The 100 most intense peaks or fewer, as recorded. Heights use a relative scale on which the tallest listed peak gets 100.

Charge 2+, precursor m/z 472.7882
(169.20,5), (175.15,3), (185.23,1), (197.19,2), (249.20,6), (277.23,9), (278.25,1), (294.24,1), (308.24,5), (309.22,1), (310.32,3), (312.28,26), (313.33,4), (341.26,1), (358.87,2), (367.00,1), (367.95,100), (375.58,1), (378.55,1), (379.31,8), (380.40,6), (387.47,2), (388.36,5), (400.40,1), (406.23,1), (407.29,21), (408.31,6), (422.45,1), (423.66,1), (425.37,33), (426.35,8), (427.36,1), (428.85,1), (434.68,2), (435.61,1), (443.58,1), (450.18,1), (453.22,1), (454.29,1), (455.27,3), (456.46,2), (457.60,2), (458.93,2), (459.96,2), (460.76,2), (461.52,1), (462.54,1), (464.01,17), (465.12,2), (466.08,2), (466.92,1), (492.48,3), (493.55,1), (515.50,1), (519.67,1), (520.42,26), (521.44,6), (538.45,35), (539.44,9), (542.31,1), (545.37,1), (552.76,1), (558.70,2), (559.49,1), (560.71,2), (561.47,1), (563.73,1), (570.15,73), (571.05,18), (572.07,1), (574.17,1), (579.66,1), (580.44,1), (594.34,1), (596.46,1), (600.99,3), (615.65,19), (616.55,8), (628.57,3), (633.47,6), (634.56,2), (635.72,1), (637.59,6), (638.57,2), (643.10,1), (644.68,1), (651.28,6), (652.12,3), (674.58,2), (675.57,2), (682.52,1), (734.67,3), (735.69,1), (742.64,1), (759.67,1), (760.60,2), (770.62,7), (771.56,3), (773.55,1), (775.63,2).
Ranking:
  [-17.0265]-QVPVLLHR	0.99
Formula: C44H73N13O10 | Error: +1.6 ppm | Share of listed intensity explained: 55% | Bond coverage: 6 of 7 | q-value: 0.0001
Ions assigned:
175.15 → y1
308.24 → b3
312.28 → y2
367.95 → y6 2+
379.31 → a4
407.29 → b4
425.37 → y3
426.35 → y3 M+1
464.01 → parent-H2O 2+
520.42 → b5
538.45 → y4
539.44 → y4 M+1
633.47 → b6
634.56 → b6 M+1
637.59 → y5
638.57 → y5 M+1
734.67 → y6
735.69 → y6 M+1
770.62 → b7
771.56 → b7 M+1

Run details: The sample was sourced from Selaginella moellendorffii. Conditions of this sample: run type: fraction series; material: green tissue; extract: native protein extract, size exclusion chromatography; fraction: SEC fraction 26. The peptides come from proteins digested with trypsin. The experiment used Orbitrap Fusion Lumos as its mass spectrometer. Fragments were measured at unit resolution, so match them within 0.5 m/z.